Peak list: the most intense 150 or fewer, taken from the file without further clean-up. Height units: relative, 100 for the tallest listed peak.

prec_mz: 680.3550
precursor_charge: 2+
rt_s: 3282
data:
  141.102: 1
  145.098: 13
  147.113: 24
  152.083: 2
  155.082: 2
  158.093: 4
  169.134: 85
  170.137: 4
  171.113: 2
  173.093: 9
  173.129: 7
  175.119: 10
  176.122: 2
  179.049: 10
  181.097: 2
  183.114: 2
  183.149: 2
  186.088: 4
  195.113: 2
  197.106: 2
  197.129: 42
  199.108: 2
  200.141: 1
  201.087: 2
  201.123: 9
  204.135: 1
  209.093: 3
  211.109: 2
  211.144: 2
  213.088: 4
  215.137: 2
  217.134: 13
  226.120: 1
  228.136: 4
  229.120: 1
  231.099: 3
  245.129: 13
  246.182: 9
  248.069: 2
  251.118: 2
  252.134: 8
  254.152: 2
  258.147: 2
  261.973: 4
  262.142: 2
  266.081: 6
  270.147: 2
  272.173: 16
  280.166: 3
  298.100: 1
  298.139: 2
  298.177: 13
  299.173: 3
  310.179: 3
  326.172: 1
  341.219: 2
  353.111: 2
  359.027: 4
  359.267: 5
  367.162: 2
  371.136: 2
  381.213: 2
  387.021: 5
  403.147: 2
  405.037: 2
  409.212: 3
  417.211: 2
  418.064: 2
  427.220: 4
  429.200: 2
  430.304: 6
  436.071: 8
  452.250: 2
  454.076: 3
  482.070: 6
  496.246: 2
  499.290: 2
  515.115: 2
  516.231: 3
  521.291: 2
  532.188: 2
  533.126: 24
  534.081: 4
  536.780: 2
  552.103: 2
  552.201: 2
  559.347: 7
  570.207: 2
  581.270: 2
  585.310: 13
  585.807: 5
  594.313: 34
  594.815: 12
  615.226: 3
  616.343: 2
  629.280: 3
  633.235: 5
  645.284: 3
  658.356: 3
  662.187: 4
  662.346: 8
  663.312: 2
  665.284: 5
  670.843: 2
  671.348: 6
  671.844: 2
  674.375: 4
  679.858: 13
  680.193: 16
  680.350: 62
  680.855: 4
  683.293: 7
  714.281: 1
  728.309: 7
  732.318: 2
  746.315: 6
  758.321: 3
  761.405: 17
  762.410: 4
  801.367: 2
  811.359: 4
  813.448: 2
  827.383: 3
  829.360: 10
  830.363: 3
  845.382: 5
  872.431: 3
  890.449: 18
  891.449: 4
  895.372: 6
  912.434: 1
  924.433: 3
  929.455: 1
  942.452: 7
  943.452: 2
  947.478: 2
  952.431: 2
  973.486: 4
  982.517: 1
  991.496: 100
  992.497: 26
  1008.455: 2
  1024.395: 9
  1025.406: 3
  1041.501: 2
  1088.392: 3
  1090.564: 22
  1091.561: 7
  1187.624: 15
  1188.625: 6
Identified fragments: y1 +K (147.113), y2 +V (246.182), y3 +L (359.267), y4 +A (430.304), y5 +E (559.347), y6 +D (674.375), y7 +S (761.405), y8 +E (890.449), y9 +T (991.496), y9^2 (496.246), y10 +V (1090.564), y11 +P (1187.624), y11^2 (594.313), b2 +AT (173.093), b3 +P (270.147), b8 (801.367), y8-H2O (872.431), y9-H2O (973.486), y10-H2O^2 (536.780), y11-H2O^2 (585.310), b2-H2O (155.082), b3-H2O (252.134), b5-H2O (452.250), a2 (145.098), prec-H2O^2 (671.348), int(PV-CO) (169.134), int(TP-CO) (171.113), int(VT-CO) (173.129), int(TP-H2O) (181.097), int(VT-H2O) (183.114), int(PV) (197.129), int(TP) (199.108), int(EA) (201.087), int(VT) (201.123), int(TE-H2O) (213.088), int(TE) (231.099), int(TPV-H2O) (280.166), int(TPV) (298.177), int(SDEA) (403.147), int(PVTE) (427.220), int(DEAL) (429.200), int(PVTESD) (629.280), int(PV-CO) 13C (170.137), y11-H2O^2 13C (585.807), y11^2 13C (594.815), prec-H2O^2 13C (671.844), y7 13C (762.410), y8 13C (891.449), y9 13C (992.497), y10 13C (1091.561), y11 13C (1188.625)
Best candidate: ATPVTESDEALVK, almost certain, 99%
Modifications: none | Theoretical neutral mass: 1358.6929 Da | Precursor error: +1.9 ppm | Bond coverage: 11 of 12 | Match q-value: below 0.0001 | Order not fixed by the main ion series: A1-T2

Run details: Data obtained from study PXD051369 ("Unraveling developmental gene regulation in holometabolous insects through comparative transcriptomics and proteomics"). The sample was sourced from Bombyx mori. Experimental condition: material: whole animal; time: pupa, day 3 post-pupation; stage: pupa. The digesting enzyme was trypsin. Instrument used: Orbitrap Exploris 480. Fragmentation used: HCD.